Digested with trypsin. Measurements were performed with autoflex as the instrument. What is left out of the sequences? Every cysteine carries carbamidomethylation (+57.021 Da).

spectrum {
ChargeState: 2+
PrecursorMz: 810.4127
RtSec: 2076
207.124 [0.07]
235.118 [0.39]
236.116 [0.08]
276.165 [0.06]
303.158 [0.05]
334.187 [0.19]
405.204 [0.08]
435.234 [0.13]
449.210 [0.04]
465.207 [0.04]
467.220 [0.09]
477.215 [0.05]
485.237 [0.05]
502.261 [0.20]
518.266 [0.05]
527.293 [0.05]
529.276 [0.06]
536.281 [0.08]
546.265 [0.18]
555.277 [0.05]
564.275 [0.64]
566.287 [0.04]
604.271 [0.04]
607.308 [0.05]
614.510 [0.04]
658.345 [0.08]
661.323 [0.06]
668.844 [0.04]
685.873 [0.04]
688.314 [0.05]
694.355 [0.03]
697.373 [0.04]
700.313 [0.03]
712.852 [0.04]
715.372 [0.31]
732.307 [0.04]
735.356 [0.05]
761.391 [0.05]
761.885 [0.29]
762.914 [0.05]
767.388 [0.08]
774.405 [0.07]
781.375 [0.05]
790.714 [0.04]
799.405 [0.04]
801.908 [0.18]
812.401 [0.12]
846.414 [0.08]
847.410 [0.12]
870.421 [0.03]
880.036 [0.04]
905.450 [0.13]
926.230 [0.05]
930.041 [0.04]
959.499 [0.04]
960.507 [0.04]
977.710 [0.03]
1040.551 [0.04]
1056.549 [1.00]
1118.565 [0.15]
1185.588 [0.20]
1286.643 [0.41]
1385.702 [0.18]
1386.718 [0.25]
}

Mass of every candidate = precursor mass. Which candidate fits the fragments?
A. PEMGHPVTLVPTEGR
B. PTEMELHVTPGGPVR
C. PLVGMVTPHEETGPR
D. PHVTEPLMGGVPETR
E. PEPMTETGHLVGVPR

D, peptide PHVTEPLMGGVPETR. Ion matches (b and y): 3 for A, 1 for B, 2 for C, 20 for D and 2 for E.

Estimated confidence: 0.99
Explained peaks:
276.165 y2
405.204 y3
502.261 y4
658.345 y6
715.372 y7
846.414 y8
959.499 y9
1056.549 y10
1185.588 y11
1286.643 y12
1385.702 y13
761.885 y14²⁺
235.118 b2
334.187 b3
435.234 b4
564.275 b5
661.323 b6
774.405 b7
905.450 b8
1118.565 b11
485.237 y4-NH3
546.265 b5-H2O
207.124 a2
536.281 a5
801.908 prec-NH3²⁺
467.220 internal HVTE
960.507 y9 isotope